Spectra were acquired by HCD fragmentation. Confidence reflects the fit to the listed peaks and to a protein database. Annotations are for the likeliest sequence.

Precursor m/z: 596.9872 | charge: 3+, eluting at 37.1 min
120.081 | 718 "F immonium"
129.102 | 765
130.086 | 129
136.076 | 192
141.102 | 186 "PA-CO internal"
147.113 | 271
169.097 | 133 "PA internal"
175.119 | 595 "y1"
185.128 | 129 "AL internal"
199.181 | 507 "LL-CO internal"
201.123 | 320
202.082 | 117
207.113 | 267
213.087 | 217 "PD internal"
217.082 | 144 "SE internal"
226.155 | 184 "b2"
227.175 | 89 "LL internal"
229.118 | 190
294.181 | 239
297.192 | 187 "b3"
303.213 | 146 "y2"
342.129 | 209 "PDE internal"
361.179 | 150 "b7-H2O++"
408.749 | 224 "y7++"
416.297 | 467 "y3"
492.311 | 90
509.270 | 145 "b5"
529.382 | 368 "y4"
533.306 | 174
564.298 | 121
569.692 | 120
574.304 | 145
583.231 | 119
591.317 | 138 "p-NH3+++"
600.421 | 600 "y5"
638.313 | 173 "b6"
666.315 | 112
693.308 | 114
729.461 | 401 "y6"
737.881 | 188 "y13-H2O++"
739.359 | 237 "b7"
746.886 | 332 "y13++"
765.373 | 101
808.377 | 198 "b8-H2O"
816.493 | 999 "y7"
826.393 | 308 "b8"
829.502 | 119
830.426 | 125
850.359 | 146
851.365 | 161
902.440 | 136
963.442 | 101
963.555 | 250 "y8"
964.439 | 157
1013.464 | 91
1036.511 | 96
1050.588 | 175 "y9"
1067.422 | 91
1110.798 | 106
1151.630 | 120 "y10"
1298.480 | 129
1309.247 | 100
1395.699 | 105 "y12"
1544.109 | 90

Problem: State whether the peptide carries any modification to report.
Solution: No modification to report.

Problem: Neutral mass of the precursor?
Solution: M = (m/z − 1.00728) × 3 = 1787.940 Da.

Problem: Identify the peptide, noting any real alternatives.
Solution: KPAPDETSFSEALLKR
Confidence: 99%

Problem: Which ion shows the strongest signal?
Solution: m/z 816.493: y7, the last 7 residues (SEALLKR), charge 1+.

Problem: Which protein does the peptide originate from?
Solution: Interleukin enhancer-binding factor 2 (ILF2, Q12905), residues 45 to 60.

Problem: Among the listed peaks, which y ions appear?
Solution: y1, y2, y3, y4, y5, y6, y7, y8, y9, y10, y12 and y13.

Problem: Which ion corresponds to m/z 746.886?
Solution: The identity of the m/z 746.886 peak is y13++: the last 13 residues (PDETSFSEALLKR), charge 2+.